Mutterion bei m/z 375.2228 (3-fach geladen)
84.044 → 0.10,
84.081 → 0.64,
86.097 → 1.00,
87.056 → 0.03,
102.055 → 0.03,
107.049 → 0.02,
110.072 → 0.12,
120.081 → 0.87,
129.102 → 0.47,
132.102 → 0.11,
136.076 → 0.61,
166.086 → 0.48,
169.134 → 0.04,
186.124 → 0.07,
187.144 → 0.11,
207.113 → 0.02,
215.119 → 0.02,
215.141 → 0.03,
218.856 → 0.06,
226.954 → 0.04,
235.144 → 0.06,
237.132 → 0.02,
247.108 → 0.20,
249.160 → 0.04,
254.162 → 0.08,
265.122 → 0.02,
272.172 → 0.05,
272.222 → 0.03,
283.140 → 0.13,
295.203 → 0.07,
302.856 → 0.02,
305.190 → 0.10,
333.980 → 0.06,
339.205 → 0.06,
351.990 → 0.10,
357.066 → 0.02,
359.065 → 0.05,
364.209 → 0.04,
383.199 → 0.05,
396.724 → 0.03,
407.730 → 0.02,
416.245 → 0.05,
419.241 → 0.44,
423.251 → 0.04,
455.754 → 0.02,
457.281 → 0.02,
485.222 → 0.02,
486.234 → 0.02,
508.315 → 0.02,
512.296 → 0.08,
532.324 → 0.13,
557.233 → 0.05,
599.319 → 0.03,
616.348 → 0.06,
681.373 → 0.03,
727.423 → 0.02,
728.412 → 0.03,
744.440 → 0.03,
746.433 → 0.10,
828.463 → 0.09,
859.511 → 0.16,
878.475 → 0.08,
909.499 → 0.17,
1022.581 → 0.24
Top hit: KMKDIKTIF
Reliability: secure
Modified residues: none; Chemical formula: C52H90N12O13S; Precursor mass error: -0.5 ppm; Cleavages seen: 4 of 8; Source protein: CBY1-interacting BAR domain-containing protein 1 (CIBAR1, A1XBS5); Residues: 176-184; Organism: Homo sapiens; Observed mass: 1122.647 Da
Peak identities: 166.086 = y(1), 508.315 = y(4), 616.348 = b(5), 744.440 = b(6), 423.251 = b(7) 2+, 486.234 = b(4)-NH3, 599.319 = b(5)-NH3, 727.423 = b(6)-NH3, 364.209 = b(6)-NH3 2+, 828.463 = b(7)-NH3, 84.081 = K-NH3 immonium, 86.097 = L/I immonium, 120.081 = F immonium

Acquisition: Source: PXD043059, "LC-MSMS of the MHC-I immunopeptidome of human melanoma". Sample species: Homo sapiens. Recorded for this sample: extract: MHC class I immunoprecipitated peptides. There was no protease digestion in this experiment. The data come from orbitrap.